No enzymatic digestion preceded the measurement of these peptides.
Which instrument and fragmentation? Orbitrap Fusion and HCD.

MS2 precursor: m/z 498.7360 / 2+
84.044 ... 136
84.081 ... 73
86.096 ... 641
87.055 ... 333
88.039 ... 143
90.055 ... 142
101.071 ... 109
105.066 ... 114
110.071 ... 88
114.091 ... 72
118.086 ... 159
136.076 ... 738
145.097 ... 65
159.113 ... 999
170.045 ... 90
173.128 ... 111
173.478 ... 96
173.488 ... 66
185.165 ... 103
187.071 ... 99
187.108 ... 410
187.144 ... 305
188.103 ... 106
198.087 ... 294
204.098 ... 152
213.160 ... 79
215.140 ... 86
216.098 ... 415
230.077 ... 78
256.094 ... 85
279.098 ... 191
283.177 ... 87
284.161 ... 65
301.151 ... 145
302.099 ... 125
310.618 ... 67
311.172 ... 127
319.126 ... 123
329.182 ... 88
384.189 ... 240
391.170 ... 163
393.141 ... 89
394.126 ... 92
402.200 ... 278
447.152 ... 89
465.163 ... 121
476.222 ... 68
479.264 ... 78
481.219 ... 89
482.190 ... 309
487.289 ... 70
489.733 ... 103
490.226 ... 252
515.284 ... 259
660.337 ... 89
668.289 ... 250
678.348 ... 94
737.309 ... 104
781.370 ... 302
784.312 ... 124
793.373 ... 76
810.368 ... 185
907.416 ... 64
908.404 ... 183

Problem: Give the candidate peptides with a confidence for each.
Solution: SVNTIYDNA (0.99)

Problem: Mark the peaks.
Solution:
86.096: L/I immonium
87.055: N immonium
88.039: D immonium
90.055: y1
136.076: Y immonium
159.113: a2
187.071: y2-17
187.108: b2
187.144: int TI-28
188.103: int NT-28
198.087: int NT-18
204.098: y2
215.140: int TI
216.098: int NT
230.077: int DN
279.098: int YD
301.151: b3
302.099: y3-17
311.172: int NTI-18
319.126: y3
329.182: int NTI
384.189: b4-18
393.141: int YDN
402.200: b4
465.163: y4-17
482.190: y4
487.289: a5
489.733: prec-18(2+)
490.226: prec-17(2+)
515.284: b5
660.337: b6-18
678.348: b6
793.373: b7
810.368: y7
907.416: b8

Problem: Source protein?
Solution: Leucine-rich repeat-containing protein 59 (LRRC59, Q96AG4), residues 279 to 287.

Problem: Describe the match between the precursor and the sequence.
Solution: The theoretical m/z is 498.7353, which gives an error of +1.5 ppm.

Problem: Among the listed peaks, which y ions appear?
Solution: y1, y2, y3, y4 and y7.

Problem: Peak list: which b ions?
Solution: b2, b3, b4, b5, b6, b7 and b8.